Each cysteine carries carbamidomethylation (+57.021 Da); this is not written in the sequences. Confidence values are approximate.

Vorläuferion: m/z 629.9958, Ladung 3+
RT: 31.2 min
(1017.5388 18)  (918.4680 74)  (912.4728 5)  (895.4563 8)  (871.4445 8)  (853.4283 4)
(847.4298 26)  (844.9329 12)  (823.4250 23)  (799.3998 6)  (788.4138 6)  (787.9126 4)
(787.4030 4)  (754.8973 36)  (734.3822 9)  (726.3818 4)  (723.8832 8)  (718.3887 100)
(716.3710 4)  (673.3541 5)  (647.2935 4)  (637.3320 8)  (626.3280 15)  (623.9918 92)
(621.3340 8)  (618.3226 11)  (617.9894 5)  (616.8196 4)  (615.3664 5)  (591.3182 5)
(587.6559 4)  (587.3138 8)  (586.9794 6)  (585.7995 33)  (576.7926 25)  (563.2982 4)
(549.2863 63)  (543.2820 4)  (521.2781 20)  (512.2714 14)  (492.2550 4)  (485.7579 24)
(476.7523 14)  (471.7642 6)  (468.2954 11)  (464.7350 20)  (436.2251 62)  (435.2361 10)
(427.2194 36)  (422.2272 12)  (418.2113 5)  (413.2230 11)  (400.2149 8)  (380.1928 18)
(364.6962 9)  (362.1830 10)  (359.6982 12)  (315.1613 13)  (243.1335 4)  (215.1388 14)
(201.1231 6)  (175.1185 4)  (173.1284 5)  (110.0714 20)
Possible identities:
* EIHGSLPHVAEPSVPYR: confident
Modified residues: none; Elemental formula: C85H130N24O25; Theoretical neutral mass: 1886.9639 Da; Mass error: +0.9 ppm; Measured neutral mass: 1886.966 Da; Stretches of unproven order: S5-L6, S13-V14, P15-Y16
Matched peaks: 110.07 (Imm-H) | 173.13 (SL-CO internal) | 175.12 (y1) | 201.12 (SL internal) | 215.14 (a2) | 243.13 (b2) | 359.70 (y6++) | 362.18 (b3-H2O) | 380.19 (b3) | 418.21 (y3-NH3) | 427.22 (b8-H2O++) | 435.24 (y3) | 436.23 (b8++) | 476.75 (b9-H2O++) | 485.76 (b9++) | 512.27 (b10-H2O++) | 521.28 (b10++) | 549.29 (y15+++) | 576.79 (b11-H2O++) | 585.80 (b11++) | 586.98 (y16+++) | 587.31 (y16+++ iso1) | 621.33 (y5) | 623.99 (precursor-H2O+++) | 626.33 (y11++) | 637.33 (b6) | 716.37 (b7-H2O) | 718.39 (y6) | 726.38 (y13++) | 734.38 (b7) | 754.90 (y14++) | 823.43 (y15++) | 847.43 (y7) | 853.43 (b8-H2O) | 871.44 (b8) | 918.47 (y8) | 1017.54 (y9)

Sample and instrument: Sample details: run type: standard. Fragmentation: HCD. Origin: chemical peptide synthesis.